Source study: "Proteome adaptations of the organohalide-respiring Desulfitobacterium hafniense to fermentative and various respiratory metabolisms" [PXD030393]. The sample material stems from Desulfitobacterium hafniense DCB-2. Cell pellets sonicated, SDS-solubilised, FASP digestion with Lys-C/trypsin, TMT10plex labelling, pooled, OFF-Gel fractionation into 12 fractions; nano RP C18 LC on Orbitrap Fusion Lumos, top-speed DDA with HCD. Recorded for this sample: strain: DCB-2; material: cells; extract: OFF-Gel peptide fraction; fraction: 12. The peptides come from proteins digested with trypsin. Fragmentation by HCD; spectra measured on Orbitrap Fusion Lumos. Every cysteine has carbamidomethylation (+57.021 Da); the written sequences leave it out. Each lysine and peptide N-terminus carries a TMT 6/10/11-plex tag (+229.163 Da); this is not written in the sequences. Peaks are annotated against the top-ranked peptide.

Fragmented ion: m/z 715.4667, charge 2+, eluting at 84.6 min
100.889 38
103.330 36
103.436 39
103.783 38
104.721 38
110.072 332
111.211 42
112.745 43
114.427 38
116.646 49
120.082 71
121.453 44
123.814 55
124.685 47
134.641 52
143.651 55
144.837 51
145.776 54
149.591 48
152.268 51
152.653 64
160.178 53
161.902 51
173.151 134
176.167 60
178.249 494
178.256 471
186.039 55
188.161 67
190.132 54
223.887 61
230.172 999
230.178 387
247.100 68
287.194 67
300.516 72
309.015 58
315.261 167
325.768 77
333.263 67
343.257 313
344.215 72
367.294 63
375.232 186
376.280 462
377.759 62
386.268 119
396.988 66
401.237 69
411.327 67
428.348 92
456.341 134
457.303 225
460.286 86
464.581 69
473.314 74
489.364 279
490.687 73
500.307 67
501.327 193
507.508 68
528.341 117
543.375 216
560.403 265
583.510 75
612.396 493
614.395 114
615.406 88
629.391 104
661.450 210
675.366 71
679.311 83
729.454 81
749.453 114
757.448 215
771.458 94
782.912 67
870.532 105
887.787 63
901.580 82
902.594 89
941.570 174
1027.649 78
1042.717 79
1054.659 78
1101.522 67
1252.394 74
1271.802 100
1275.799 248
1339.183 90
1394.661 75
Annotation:
376.280	y1
489.364	y2
560.403	y3
902.594	y6
386.268	b2
457.303	b3
528.341	b4
629.391	b5
757.448	b6
870.532	b7
941.570	b8
1054.659	b9
543.375	y3-NH3
1027.649	y8-NH3
729.454	a6
230.172	whole tag
Match: VGAATQIALK, probability 99%
Modifications: only the fixed ones
Formula: C59[13C]8H118N14[15N]2O17
Share of listed intensity explained: 32%
Bonds covered: 8 of 9
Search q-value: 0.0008
From protein: 60 kDa chaperonin (Dhaf_0735, B8FW13)
Residues: 371-380